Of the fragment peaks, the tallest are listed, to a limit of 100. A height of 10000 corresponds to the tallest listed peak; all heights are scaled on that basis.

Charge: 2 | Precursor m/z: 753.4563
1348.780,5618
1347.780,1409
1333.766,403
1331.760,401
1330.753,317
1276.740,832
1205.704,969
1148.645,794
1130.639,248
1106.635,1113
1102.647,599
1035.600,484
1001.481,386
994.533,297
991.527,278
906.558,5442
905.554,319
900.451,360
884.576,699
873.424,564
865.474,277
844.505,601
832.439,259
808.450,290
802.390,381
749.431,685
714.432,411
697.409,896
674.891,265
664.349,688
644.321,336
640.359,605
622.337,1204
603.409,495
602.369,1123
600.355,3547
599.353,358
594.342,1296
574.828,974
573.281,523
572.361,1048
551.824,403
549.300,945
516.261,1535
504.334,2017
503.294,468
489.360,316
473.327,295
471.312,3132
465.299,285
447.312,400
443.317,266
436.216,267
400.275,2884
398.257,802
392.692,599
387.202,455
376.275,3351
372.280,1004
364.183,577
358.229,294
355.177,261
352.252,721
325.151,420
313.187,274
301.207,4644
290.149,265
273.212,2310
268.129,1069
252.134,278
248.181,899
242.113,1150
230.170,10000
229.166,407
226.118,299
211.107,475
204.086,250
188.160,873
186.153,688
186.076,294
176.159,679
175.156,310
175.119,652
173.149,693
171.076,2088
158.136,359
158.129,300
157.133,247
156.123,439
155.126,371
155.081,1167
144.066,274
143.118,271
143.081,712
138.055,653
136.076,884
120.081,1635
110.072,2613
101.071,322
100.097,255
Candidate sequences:
  [TMT6plex]-AVAEPGIQLK[TMT6plex] and a sodium ion in place of a proton (+21.982 Da), position not fixed by the fragments: strong, 90%
What each peak is: y1+ (376.275), y2+ (489.360), y6+ (884.576), y7+ (1035.600), y8+ (1106.635), y9+ (1205.704), b1+ (301.207), b2+ (400.275), b3+ (471.312), b4+ (622.337), b9+ (1130.639), a1+ (273.212), a2+ (372.280), a3+ (443.317), a4+ (594.342), a9+ (1102.647), Imm-Q (101.071), cleaved tag (230.170)

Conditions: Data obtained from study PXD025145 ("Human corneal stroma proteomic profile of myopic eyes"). Sampled organism(s): Homo sapiens. Sample details: run type: fraction series; material: corneal stroma tissue (surgical lenticule); clinical group: myopia; tmt channels: low myopia (3 pools) and high myopia (3 pools); fraction: fraction 8. The protein sample was treated with trypsin for digestion. Run on Q Exactive, fragmented with HCD.